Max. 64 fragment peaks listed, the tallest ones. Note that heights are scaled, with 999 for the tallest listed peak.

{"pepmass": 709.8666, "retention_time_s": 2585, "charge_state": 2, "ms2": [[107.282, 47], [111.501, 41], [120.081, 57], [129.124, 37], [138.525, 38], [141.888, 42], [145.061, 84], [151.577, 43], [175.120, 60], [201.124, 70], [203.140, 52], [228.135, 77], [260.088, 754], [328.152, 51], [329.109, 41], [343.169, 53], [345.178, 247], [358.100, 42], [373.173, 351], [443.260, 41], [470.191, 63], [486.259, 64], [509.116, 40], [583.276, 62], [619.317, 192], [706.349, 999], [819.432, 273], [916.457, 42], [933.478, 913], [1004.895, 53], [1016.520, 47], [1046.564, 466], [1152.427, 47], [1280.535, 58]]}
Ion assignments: 175.120 y1, 619.317 y6, 706.349 y7, 819.432 y8, 933.478 y9, 1046.564 y10, 145.061 b2, 260.088 b3, 373.173 b4, 486.259 b5, 916.457 y9-NH3, 583.276 b6-NH3, 345.178 a4, 201.124 int. IS, 228.135 int. IN
Best match: SGDIINISSTAGQR
Assignment confidence: 99%
PTMs: none; Elemental formula: C57H99N19O23; Cleavages seen: 8 of 13; Residues whose order the peaks leave open: S1-G2, S9-Q13

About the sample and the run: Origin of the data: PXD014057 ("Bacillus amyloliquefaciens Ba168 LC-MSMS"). Sampled organism(s): Bacillus amyloliquefaciens. Sample details: strain: Ba168 (CGMCC 6462); material: culture supernatant proteins; medium: inorganic nitrogen medium (glucose, ammonium sulfate); time: 72 h; extract: ammonium sulfate precipitate, tryptic digest. Peptides were produced with trypsin as the protease. Note that the instrument was Q Exactive.